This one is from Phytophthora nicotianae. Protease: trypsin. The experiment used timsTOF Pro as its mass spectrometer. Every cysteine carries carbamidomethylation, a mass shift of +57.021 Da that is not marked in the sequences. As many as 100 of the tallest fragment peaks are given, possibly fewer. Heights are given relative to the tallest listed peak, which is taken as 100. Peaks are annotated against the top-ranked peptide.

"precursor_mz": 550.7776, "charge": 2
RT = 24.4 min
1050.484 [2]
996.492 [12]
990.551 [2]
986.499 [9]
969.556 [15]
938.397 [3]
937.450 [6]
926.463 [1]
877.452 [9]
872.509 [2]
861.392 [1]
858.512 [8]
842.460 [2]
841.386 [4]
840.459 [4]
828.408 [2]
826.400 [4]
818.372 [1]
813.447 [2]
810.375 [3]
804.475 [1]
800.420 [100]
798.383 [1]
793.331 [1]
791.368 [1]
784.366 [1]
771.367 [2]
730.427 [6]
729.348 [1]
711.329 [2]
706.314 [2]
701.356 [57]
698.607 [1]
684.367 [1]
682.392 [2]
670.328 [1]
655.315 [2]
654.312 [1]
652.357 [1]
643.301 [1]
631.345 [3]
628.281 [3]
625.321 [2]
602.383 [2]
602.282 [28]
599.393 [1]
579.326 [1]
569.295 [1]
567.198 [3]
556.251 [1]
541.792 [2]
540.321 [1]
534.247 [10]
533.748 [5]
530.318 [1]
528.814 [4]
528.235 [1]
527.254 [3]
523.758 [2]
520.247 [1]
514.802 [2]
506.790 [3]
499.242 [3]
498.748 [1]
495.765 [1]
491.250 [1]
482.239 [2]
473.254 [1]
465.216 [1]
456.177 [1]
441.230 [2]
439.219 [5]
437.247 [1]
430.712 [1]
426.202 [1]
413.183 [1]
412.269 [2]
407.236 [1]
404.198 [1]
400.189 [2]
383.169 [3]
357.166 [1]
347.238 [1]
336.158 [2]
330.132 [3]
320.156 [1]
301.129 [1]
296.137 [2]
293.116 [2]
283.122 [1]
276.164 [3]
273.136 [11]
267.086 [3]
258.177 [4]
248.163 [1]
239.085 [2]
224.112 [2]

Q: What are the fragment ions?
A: 800.42 (y6), 701.36 (y5), 602.28 (y4), 273.14 (a2), 986.50 (y7), 439.22 (y3), 383.17 (b3-17), 482.24 (b4-17), 293.12 (YE internal), 456.18 (YYE internal), 283.12 (b2-18), 426.20 (VYY internal), 301.13 (b2)

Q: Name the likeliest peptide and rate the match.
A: NWVVYYEK [0.95]